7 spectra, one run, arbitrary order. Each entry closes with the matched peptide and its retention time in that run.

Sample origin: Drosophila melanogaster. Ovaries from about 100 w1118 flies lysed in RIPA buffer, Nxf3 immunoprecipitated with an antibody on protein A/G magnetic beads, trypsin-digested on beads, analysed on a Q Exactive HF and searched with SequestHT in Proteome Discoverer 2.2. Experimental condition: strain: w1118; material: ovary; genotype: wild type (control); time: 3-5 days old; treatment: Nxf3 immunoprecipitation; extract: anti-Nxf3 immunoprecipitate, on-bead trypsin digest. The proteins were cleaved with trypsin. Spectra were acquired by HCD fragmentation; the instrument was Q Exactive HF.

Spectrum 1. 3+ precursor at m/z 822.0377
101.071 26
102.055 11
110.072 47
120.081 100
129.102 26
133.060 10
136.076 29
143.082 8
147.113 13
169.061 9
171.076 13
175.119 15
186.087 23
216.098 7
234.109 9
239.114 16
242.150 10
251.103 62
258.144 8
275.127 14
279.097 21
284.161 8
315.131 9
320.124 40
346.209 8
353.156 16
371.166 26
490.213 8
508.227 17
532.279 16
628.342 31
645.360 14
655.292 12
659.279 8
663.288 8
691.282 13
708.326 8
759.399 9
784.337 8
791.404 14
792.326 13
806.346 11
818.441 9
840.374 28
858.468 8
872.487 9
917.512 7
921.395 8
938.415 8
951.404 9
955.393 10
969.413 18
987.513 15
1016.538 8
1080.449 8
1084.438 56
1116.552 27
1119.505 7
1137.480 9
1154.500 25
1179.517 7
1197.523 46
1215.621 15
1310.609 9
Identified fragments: {"133.060": "y(1)+ +N", "234.109": "y(2)+ +T", "371.166": "y(3)+ +H", "186.087": "y(3)++", "508.227": "y(4)+ +H", "655.292": "y(5)+ +F", "840.374": "y(7)+ +GQ", "969.413": "y(8)+ +E", "1154.500": "y(10)+ +GQ", "279.097": "b(2)+ +DY", "691.282": "b(6)+", "792.326": "b(7)+ +T", "955.393": "b(8)+ +Y", "1084.438": "b(9)+ +E", "1197.523": "b(10)+ +L", "1310.609": "b(11)+ +L", "216.098": "y(2)-H2O+", "353.156": "y(3)-H2O+", "490.213": "y(4)-H2O+", "951.404": "y(8)-H2O+", "1080.449": "y(9)-NH3+", "1137.480": "y(10)-NH3+", "1179.517": "b(10)-H2O+", "251.103": "a(2)+", "663.288": "a(6)+", "239.114": "HT internal", "275.127": "HH internal", "315.131": "GQE internal", "101.071": "imm(Q)", "102.055": "imm(E)", "110.072": "imm(H)", "120.081": "imm(F)", "136.076": "imm(Y)"}
Possible identities:
1. DYFGAHTYELLGQEGQFHHTN - 99%
Eluted at 52.0 min

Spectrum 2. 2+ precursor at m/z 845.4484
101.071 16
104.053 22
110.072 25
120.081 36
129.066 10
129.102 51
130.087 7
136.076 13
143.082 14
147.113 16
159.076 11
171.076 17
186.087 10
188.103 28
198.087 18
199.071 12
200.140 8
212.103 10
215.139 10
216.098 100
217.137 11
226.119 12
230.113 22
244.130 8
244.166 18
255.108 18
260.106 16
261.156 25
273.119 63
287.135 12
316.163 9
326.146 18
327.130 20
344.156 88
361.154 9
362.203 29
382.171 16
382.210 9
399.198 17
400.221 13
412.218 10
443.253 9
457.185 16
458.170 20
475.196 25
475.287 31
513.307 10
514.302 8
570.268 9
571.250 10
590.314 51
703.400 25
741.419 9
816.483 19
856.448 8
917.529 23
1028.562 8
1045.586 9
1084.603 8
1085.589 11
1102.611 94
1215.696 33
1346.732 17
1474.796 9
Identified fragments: {"147.113": "y(1)+ +K", "261.156": "y(2)+ +N", "362.203": "y(3)+ +T", "475.287": "y(4)+ +L", "590.314": "y(5)+ +D", "703.400": "y(6)+ +I", "816.483": "y(7)+ +L", "917.529": "y(8)+ +T", "1045.586": "y(9)+ +Q", "1102.611": "y(10)+ +G", "1215.696": "y(11)+ +I", "1346.732": "y(12)+ +M", "1474.796": "y(14)+ +GA", "216.098": "b(2)+ +NT", "273.119": "b(3)+ +G", "344.156": "b(4)+ +A", "475.196": "b(5)+ +M", "129.102": "y(1)-H2O+", "130.087": "y(1)-NH3+", "244.130": "y(2)-NH3+", "1028.562": "y(9)-NH3+", "1084.603": "y(10)-H2O+", "1085.589": "y(10)-NH3+", "198.087": "b(2)-H2O+", "199.071": "b(2)-NH3+", "255.108": "b(3)-H2O+", "326.146": "b(4)-H2O+", "327.130": "b(4)-NH3+", "457.185": "b(5)-H2O+", "458.170": "b(5)-NH3+", "570.268": "b(6)-H2O+", "571.250": "b(6)-NH3+", "188.103": "a(2)+", "316.163": "a(4)+", "129.066": "GA internal", "159.076": "TG internal", "186.087": "GQ internal", "212.103": "QT-H2O internal", "215.139": "TL internal", "230.113": "QT internal", "260.106": "GAM internal", "287.135": "GQT internal", "361.154": "TGAM internal", "400.221": "IGQT internal", "443.253": "TLID internal", "101.071": "imm(Q)", "104.053": "imm(M)"}
Possible identities:
1. NTGAMIGQTLIDLTNK - 99%
Eluted at 63.1 min

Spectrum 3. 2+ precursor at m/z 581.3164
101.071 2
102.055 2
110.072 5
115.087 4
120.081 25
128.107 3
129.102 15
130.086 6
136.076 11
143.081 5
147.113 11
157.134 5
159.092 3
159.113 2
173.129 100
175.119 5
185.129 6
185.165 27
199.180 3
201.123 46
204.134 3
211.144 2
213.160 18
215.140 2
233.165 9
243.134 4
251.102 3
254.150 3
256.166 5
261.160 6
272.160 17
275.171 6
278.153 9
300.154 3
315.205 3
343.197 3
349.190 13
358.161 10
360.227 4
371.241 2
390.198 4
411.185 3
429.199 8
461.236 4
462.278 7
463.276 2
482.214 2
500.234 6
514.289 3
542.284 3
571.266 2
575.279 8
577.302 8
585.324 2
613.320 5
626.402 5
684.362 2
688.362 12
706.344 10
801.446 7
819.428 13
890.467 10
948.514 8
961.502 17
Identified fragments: {"147.113": "y(1)+ +K", "278.153": "y(2)+ +M", "349.190": "y(3)+ +A", "462.278": "y(4)+ +I", "577.302": "y(5)+ +D", "706.344": "y(6)+ +E", "819.428": "y(7)+ +L", "890.467": "y(8)+ +A", "961.502": "y(9)+ +A", "201.123": "b(2)+ +SL", "272.160": "b(3)+ +A", "343.197": "b(4)+ +A", "585.324": "b(6)+ +LE", "129.102": "y(1)-H2O+", "130.086": "y(1)-NH3+", "254.150": "b(3)-H2O+", "173.129": "a(2)+", "315.205": "a(4)+", "115.087": "AA-CO internal", "143.081": "AA internal", "157.134": "LA-CO internal", "185.129": "LA internal", "215.140": "LE-CO internal", "243.134": "LE internal", "256.166": "LAA internal", "300.154": "DIA internal", "358.161": "LED internal", "429.199": "ALED internal", "102.055": "imm(E)"}
Possible identities:
1. SLAALEDIAMK - 99%
Eluted at 54.7 min

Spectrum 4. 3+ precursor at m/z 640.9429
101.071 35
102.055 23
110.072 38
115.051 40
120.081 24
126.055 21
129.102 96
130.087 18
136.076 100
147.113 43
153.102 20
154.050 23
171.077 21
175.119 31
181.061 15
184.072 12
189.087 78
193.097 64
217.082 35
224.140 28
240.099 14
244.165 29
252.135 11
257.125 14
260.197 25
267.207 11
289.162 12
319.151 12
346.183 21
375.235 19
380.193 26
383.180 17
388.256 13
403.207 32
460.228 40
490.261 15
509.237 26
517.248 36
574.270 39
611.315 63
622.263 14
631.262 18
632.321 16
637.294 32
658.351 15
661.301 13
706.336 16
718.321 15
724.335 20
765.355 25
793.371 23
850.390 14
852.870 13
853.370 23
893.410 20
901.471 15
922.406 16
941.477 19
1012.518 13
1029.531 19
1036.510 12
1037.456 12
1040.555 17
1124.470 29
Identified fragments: {"175.119": "y(1)+ +R", "375.235": "y(3)+ +LS", "490.261": "y(4)+ +D", "706.336": "y(6)+ +SE", "793.371": "y(7)+ +S", "922.406": "y(8)+ +E", "1124.470": "y(10)+ +SN(+0.98)", "631.262": "y(11)++ +H", "852.870": "y(15)++", "217.082": "b(2)+ +SE", "622.263": "y(11)-H2O++", "189.087": "a(2)+", "102.055": "imm(E)", "110.072": "imm(H)", "853.370": "y(15)++ isotope"}
Possible identities:
1. SENDTLHSN(+0.98)ESSEDLSR - 98%
Eluted at 23.7 min

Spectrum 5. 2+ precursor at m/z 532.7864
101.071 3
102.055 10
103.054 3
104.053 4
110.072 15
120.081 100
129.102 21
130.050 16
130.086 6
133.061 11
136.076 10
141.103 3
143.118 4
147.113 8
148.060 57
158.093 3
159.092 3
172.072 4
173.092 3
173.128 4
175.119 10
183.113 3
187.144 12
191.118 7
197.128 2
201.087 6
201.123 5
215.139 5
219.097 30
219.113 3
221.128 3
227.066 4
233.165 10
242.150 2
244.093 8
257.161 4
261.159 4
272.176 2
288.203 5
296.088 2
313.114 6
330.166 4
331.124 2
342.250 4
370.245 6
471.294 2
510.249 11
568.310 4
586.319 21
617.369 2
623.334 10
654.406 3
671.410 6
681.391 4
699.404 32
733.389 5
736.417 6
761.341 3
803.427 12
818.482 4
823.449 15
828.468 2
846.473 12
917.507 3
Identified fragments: {"148.060": "y(1)+ +E", "219.097": "y(2)+ +A", "257.161": "b(3)+ +KGA", "370.245": "b(4)+ +I", "471.294": "b(5)+ +T", "586.319": "b(6)+ +D", "699.404": "b(7)+ +I", "846.473": "b(8)+ +F", "917.507": "b(9)+ +A", "130.050": "y(1)-H2O+", "201.087": "y(2)-H2O+", "568.310": "b(6)-H2O+", "681.391": "b(7)-H2O+", "828.468": "b(8)-H2O+", "342.250": "a(4)+", "671.410": "a(7)+", "818.482": "a(8)+", "187.144": "IT-CO internal", "191.118": "FA-CO internal", "197.128": "IT-H2O internal", "215.139": "IT internal", "219.113": "FA internal", "233.165": "IF-CO internal", "242.150": "GAI internal", "261.159": "IF internal", "330.166": "ITD internal", "102.055": "imm(E)", "120.081": "imm(F)"}
Possible identities:
1. KGAITDIFAE - 99%
Eluted at 51.0 min

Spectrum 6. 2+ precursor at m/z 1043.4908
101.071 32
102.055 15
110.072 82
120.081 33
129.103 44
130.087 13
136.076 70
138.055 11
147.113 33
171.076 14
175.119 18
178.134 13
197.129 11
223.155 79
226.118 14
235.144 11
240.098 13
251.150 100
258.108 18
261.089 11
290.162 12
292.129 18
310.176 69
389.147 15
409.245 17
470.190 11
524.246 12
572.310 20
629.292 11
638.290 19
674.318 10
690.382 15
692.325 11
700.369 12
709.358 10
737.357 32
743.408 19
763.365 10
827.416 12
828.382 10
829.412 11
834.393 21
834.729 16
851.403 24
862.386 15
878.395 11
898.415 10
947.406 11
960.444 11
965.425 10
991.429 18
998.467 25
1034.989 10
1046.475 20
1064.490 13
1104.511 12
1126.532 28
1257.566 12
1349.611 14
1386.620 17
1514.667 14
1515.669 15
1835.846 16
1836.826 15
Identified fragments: {"147.113": "y(1)+ +K", "310.176": "y(2)+ +Y", "409.245": "y(3)+ +V", "572.310": "y(4)+ +Y", "700.369": "y(5)+ +Q", "829.412": "y(6)+ +E", "960.444": "y(7)+ +M", "1349.611": "y(10)+ +NFQ", "1835.846": "y(15)+", "251.150": "b(2)+ +HL", "524.246": "b(5)+ +GSE", "638.290": "b(6)+ +N", "737.357": "b(7)+ +V", "851.403": "b(8)+ +N", "998.467": "b(9)+ +F", "1126.532": "b(10)+ +Q", "1257.566": "b(11)+ +M", "629.292": "b(11)++", "1386.620": "b(12)+ +E", "1514.667": "b(13)+ +Q", "129.103": "y(1)-H2O+", "130.087": "y(1)-NH3+", "290.162": "b(3)-H2O+", "223.155": "a(2)+", "1034.989": "parent-NH3++", "240.098": "EQ-H2O internal", "258.108": "EQ internal", "261.089": "ME internal", "292.129": "QY internal", "389.147": "QME internal", "101.071": "imm(Q)", "102.055": "imm(E)", "110.072": "imm(H)", "120.081": "imm(F)", "136.076": "imm(Y)", "1515.669": "b(13)+ isotope"}
Possible identities:
1. HLGSENVNFQMEQYVYK - 99%
Eluted at 47.8 min

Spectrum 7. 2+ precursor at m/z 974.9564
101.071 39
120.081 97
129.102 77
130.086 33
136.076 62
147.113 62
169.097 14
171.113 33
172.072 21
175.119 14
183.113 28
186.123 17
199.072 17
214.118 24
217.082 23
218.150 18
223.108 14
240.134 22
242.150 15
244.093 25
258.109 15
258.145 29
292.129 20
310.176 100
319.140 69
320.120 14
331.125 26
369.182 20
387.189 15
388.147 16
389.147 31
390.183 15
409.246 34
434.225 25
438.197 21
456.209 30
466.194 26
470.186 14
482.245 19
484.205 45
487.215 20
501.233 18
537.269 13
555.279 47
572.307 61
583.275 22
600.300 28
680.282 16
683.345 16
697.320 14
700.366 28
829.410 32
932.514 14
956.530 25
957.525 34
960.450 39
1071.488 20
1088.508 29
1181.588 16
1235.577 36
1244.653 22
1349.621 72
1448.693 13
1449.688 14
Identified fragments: {"147.113": "y(1)+ +K", "310.176": "y(2)+ +Y", "409.246": "y(3)+ +V", "572.307": "y(4)+ +Y", "700.366": "y(5)+ +Q", "829.410": "y(6)+ +E", "960.450": "y(7)+ +M", "1088.508": "y(8)+ +Q", "1235.577": "y(9)+ +F", "1349.621": "y(10)+ +N", "1448.693": "y(11)+ +V", "171.113": "b(2)+ +LG", "258.145": "b(3)+ +S", "387.189": "b(4)+ +E", "501.233": "b(5)+ +N", "600.300": "b(6)+ +V", "129.102": "y(1)-H2O+", "130.086": "y(1)-NH3+", "555.279": "y(4)-NH3+", "683.345": "y(5)-NH3+", "1071.488": "y(8)-NH3+", "240.134": "b(3)-H2O+", "484.205": "b(5)-NH3+", "583.275": "b(6)-NH3+", "697.320": "b(7)-NH3+", "186.123": "NV-CO internal", "199.072": "SE-H2O internal", "214.118": "NV internal", "217.082": "SE internal", "244.093": "EN internal", "258.109": "EQ internal", "292.129": "QY internal", "331.125": "SEN internal", "388.147": "GSEN internal", "389.147": "QME internal", "101.071": "imm(Q)", "120.081": "imm(F)", "136.076": "imm(Y)", "1449.688": "y(11)+ isotope"}
Possible identities:
1. LGSENVNFQMEQYVYK - 99%
Eluted at 53.2 min